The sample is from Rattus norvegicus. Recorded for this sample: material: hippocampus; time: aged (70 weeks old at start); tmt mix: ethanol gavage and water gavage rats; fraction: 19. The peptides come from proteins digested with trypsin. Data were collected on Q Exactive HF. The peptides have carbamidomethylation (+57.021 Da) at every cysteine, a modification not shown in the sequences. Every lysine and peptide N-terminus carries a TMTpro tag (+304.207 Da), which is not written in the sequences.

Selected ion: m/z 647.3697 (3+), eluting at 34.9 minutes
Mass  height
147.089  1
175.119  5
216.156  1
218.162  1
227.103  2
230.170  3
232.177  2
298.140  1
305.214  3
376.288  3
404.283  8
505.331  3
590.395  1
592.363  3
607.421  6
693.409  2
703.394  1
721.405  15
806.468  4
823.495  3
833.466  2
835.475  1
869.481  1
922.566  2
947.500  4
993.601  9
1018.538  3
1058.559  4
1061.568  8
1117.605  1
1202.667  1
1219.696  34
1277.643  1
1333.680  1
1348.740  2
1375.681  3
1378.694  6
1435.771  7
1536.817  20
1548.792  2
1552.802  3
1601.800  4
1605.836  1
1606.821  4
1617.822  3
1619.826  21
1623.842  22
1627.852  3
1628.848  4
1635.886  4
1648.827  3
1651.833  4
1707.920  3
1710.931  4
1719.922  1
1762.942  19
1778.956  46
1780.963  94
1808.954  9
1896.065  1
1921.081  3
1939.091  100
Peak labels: y1 = 175.119, y2 = 607.421, y4 = 823.495, y5 = 922.566, y6 = 993.601, y8 = 1219.696, y9 = 1348.740, y10 = 1435.771, y11 = 1536.817, b1 = 404.283, b2 = 505.331, b3 = 592.363, b4 = 721.405, b6 = 947.500, b7 = 1018.538, b8 = 1117.605, b10 = 1333.680, y2-NH3 = 590.395, y4-NH3 = 806.468, y8-NH3 = 1202.667, b4-H2O = 703.394, a1 = 376.288, a4 = 693.409, internal PEA = 298.140, cleaved tag = 305.214
Peptide call: VTSEPEAVSEKR (confidence 99%)
Modifications: only the fixed ones; Calculated mass: 1939.0872 Da; Precursor mass error: +0.1 ppm; Explained intensity: 27%; From protein: Microtubule-associated protein 2 (Map2, P15146); Taxon: Rattus norvegicus; Observed mass: 1939.087 Da